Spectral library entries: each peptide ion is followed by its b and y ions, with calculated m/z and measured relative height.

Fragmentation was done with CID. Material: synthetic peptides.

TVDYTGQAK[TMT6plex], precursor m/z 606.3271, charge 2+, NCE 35
201.123 ... 8 b_2
316.150 ... 21 b_3
367.224 ... 9 y_5++
376.276 ... 100 y_1
447.313 ... 86 y_2
448.756 ... 27 y_6++
479.214 ... 21 b_4
506.269 ... 84 y_7++
555.803 ... 5 y_8++
575.371 ... 66 y_3
580.261 ... 32 b_5
632.393 ... 79 y_4
637.283 ... 7 b_6
733.441 ... 54 y_5
765.341 ... 26 b_7
836.378 ... 33 b_8
896.504 ... 13 y_6
1011.531 ... 30 y_7

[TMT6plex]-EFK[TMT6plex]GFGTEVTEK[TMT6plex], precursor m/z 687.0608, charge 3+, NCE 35
359.213 ... 25 b_1
376.276 ... 47 y_1
417.742 ... 8 y_5++
432.273 ... 24 b_3++
460.784 ... 19 b_4++
505.318 ... 34 y_2
506.281 ... 16 b_2
534.318 ... 38 b_5++
562.829 ... 40 b_6++
570.311 ... 2 y_8++
598.822 ... 2 y_9++
606.366 ... 95 y_3
613.353 ... 57 b_7++
705.434 ... 68 y_4
727.408 ... 100 b_9++
777.451 ... 53 y_10++
834.477 ... 27 y_5
842.453 ... 65 b_11++
850.985 ... 94 y_11++
863.539 ... 4 b_3
920.561 ... 5 b_4
935.525 ... 16 y_6
992.546 ... 30 y_7
1067.629 ... 5 b_5
1124.651 ... 3 b_6
1139.615 ... 7 y_8
1196.636 ... 17 y_9
1354.741 ... 5 b_8
1453.809 ... 3 b_9
1554.857 ... 1 b_10

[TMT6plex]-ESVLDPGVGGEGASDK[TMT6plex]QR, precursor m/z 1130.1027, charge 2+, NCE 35
359.213 ... 1 b_1
446.245 ... 2 b_2
545.313 ... 3 b_3
658.397 ... 4 b_4
660.435 ... 9 y_3
743.894 ... 26 y_13++
773.424 ... 87 b_5
775.462 ... 2 y_4
951.000 ... 2 y_17++
990.553 ... 4 y_7
1026.567 ... 1 b_8
1043.047 ... 1 b_17++
1083.588 ... 2 b_9
1176.617 ... 2 y_9
1233.639 ... 3 y_10
1269.652 ... 3 b_11
1332.707 ... 1 y_11
1389.728 ... 1 y_12
1486.781 ... 100 y_13
1599.770 ... 6 b_15
1601.808 ... 3 y_14
1714.892 ... 1 y_15

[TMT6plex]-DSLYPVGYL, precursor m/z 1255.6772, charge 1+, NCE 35
432.229 ... 13 b_2
545.313 ... 33 b_3
548.308 ... 5 y_5
708.377 ... 100 b_4
711.371 ... 5 y_6
805.429 ... 12 b_5
904.498 ... 29 b_6
961.519 ... 23 b_7
1124.583 ... 34 b_8

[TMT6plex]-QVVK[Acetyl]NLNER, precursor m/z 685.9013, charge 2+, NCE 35
304.162 ... 5 y_2
323.169 ... 3 y_5++
358.229 ... 100 b_1
363.739 ... 8 b_4++
418.204 ... 7 y_3
420.761 ... 3 b_5++
457.297 ... 71 b_2
477.303 ... 15 b_6++
531.289 ... 13 y_4
534.324 ... 3 b_7++
556.366 ... 69 b_3
598.845 ... 4 b_8++
645.331 ... 31 y_5
726.471 ... 34 b_4
815.437 ... 37 y_6
840.514 ... 23 b_5
914.505 ... 70 y_7
953.598 ... 16 b_6
1013.574 ... 43 y_8
1067.641 ... 8 b_7
1196.684 ... 19 b_8

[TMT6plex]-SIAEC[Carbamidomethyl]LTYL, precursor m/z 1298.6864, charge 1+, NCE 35
430.286 ... 10 b_2
501.323 ... 15 b_3
630.366 ... 35 b_4
790.397 ... 55 b_5
903.481 ... 69 b_6
1004.528 ... 100 b_7
1167.592 ... 63 b_8

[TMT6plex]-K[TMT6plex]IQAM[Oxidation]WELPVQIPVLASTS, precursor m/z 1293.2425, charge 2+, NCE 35
478.251 ... 2 y_5
587.428 ... 6 b_1
674.372 ... 29 y_7
700.512 ... 4 b_2
786.455 ... 4 b_9++
787.456 ... 6 y_8
828.571 ... 6 b_3
835.989 ... 12 b_10++
900.018 ... 77 b_11++
915.515 ... 5 y_9
956.560 ... 100 b_12++
1005.087 ... 3 b_13++
1014.583 ... 1 y_10
1046.643 ... 8 b_5
1054.621 ... 20 b_14++
1111.163 ... 6 b_15++
1111.636 ... 30 y_11
1146.681 ... 20 b_16++
1190.197 ... 5 b_17++
1224.720 ... 7 y_12
1232.723 ... 8 b_6
1240.721 ... 4 b_18++
1361.765 ... 29 b_7
1474.849 ... 96 b_8
1539.842 ... 1 y_14
1571.902 ... 1 b_9
1670.970 ... 16 b_10
1799.029 ... 14 b_11
1912.113 ... 48 b_12

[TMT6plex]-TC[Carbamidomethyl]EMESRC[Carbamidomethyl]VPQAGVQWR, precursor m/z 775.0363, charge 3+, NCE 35
331.218 ... 1 b_1
361.198 ... 1 y_2
471.251 ... 4 y_8++
489.257 ... 2 y_3
491.249 ... 2 b_2
562.257 ... 9 b_7++
588.325 ... 5 y_4
620.291 ... 12 b_3
642.273 ... 11 b_8++
645.347 ... 5 y_5
678.851 ... 4 y_11++
691.807 ... 14 b_9++
716.384 ... 11 y_6
722.367 ... 100 y_12++
740.333 ... 4 b_10++
751.332 ... 9 b_4
804.362 ... 7 b_11++
839.881 ... 4 b_12++
844.442 ... 3 y_7
852.409 ... 28 y_14++
868.392 ... 18 b_13++
880.374 ... 36 b_5
916.930 ... 2 y_15++
917.926 ... 8 b_14++
941.495 ... 34 y_8
967.406 ... 3 b_6
981.955 ... 22 b_15++
996.945 ... 9 y_16++
1040.564 ... 5 y_9
1074.995 ... 8 b_16++
1200.594 ... 6 y_10
1382.606 ... 2 b_9

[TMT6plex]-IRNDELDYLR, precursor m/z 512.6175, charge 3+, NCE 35
175.119 ... 9 y_1
250.181 ... 5 b_2++
288.203 ... 2 y_2
307.203 ... 8 b_3++
343.254 ... 3 b_1
364.716 ... 88 b_4++
429.238 ... 18 b_5++
451.266 ... 60 y_3
485.780 ... 7 b_6++
499.355 ... 1 b_2
543.293 ... 100 b_7++
566.293 ... 15 y_4
597.299 ... 2 y_9++
624.825 ... 38 b_8++
679.377 ... 16 y_5
681.367 ... 27 b_9++
808.420 ... 37 y_6
923.447 ... 2 y_7
1037.490 ... 2 y_8
1248.642 ... 1 b_8

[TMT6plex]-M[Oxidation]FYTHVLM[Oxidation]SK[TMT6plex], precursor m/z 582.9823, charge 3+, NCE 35
362.217 ... 3 y_4++
376.276 ... 8 y_1
411.751 ... 5 y_5++
463.308 ... 100 y_2
480.281 ... 16 y_6++
512.760 ... 45 b_6++
569.302 ... 26 b_7++
610.343 ... 32 y_3
642.820 ... 21 b_8++
686.336 ... 5 b_9++
687.337 ... 3 b_3
723.427 ... 47 y_4
788.385 ... 11 b_4
822.496 ... 8 y_5
925.444 ... 8 b_5

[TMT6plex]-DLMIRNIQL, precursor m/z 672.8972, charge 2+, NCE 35
260.160 ... 3 y_2
322.198 ... 2 y_5++
345.197 ... 36 b_1
429.757 ... 27 b_5++
458.281 ... 14 b_2
487.287 ... 34 y_4
500.802 ... 3 y_8++
543.321 ... 18 b_7++
589.322 ... 34 b_3
607.350 ... 100 b_8++
643.389 ... 11 y_5
702.406 ... 29 b_4
756.473 ... 12 y_6
858.507 ... 5 b_5
887.513 ... 22 y_7
972.550 ... 3 b_6
1000.597 ... 44 y_8
1085.634 ... 8 b_7

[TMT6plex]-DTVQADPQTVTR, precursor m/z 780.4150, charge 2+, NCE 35
345.197 ... 4 b_1
408.714 ... 2 y_7++
446.245 ... 4 b_2
545.313 ... 5 b_3
673.372 ... 6 b_4
701.394 ... 100 y_6
744.409 ... 4 b_5
816.421 ... 2 y_7
859.436 ... 82 b_6
887.458 ... 2 y_8
1015.517 ... 4 y_9
1114.585 ... 2 y_10
1215.633 ... 3 y_11